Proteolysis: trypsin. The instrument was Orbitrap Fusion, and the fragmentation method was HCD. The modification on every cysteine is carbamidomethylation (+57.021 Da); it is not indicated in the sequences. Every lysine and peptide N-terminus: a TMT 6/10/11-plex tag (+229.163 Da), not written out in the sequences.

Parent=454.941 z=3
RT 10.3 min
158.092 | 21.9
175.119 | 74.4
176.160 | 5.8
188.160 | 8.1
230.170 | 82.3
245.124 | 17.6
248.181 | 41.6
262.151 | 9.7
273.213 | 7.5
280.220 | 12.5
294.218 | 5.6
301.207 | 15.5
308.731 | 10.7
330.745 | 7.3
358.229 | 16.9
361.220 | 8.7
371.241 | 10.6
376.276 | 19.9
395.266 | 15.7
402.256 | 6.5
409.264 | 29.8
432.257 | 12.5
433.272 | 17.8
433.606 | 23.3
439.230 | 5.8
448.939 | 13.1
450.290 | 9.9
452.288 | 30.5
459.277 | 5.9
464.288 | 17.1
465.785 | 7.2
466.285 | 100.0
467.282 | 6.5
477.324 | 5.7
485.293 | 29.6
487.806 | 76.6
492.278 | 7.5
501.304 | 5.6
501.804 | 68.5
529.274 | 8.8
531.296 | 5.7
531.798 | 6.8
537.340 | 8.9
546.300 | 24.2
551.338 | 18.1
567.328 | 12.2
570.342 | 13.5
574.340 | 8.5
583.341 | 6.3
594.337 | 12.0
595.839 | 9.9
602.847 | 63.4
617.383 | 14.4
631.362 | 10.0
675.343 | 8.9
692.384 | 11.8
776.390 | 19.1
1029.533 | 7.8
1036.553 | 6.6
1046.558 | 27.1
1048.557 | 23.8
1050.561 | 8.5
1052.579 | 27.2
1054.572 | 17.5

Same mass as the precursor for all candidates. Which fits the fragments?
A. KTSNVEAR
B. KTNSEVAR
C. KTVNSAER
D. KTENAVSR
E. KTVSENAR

The peptide is KTENAVSR (D). b and y ion matches: 4 for A, 4 for B, 4 for C, 12 for D and 5 for E.

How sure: firm, 99%
Matched peaks: 158.092 (y1-NH3), 175.119 (y1), 230.170 (cleaved tag), 245.124 (y2-NH3), 262.151 (y2), 294.218 (b1++), 361.220 (y3), 409.264 (b3++), 432.257 (y4), 448.939 (prec-H2O+++), 466.285 (b4++), 501.804 (b5++), 529.274 (y5-NH3), 546.300 (y5), 551.338 (b6++), 675.343 (y6), 776.390 (y7)